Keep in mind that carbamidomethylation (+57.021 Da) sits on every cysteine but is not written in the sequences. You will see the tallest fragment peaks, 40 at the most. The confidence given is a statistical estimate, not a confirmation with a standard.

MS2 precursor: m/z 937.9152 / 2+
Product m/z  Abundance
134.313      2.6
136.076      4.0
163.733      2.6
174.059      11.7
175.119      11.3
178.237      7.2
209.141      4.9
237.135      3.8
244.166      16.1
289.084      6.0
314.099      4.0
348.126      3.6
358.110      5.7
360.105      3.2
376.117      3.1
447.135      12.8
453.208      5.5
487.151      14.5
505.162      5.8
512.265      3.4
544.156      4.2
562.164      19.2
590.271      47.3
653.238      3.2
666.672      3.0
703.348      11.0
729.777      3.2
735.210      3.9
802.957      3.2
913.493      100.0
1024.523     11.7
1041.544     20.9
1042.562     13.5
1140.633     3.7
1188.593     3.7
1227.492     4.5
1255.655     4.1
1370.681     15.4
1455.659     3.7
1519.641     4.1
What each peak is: 175.119 = y1 +R, 453.208 = y3 +YD, 590.271 = y4 +H, 703.348 = y5 +I, 913.493 = y7 +PL, 1041.544 = y8 +Q, 1140.633 = y9 +V, 1255.655 = y10 +D, 1370.681 = y11 +D, 174.059 = b1 +[Acetyl]-M, 289.084 = b2 +D, 376.117 = b3 +S, 505.162 = b4 +E, 735.210 = b6 +DD, 1024.523 = y8-NH3, 512.265 = y8-H2O++, 358.110 = b3-H2O, 487.151 = b4-H2O, 348.126 = a3, 360.105 = EDD internal, 447.135 = DSED internal, 136.076 = immonium Y
Assignment: [Acetyl]-MDSEDDVQPLIHYDR
Estimated probability: 99%
Also possible: n/a
PTMs: acetylation on the N-terminus | Formula: C79H119N21O30S | Error: +0.3 ppm | Matched intensity: 74% | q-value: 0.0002 | Protein: Cation-transporting ATPase (LOC113498179, A0A7E5W062) | Position in protein: 1-15 | Protein's organism: Trichoplusia ni | Residues whose order the peaks leave open: P9-L10, Y13-D14

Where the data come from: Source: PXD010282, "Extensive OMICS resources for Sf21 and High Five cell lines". Species in the dataset: Spodoptera frugiperda and Trichoplusia ni. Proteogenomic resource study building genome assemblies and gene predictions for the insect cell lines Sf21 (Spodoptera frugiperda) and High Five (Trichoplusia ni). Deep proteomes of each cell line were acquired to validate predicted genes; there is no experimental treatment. The proteins underwent trypsin digestion. The peak lists were processed by MaxQuant, which moves fragments of known charge to their 1+ m/z.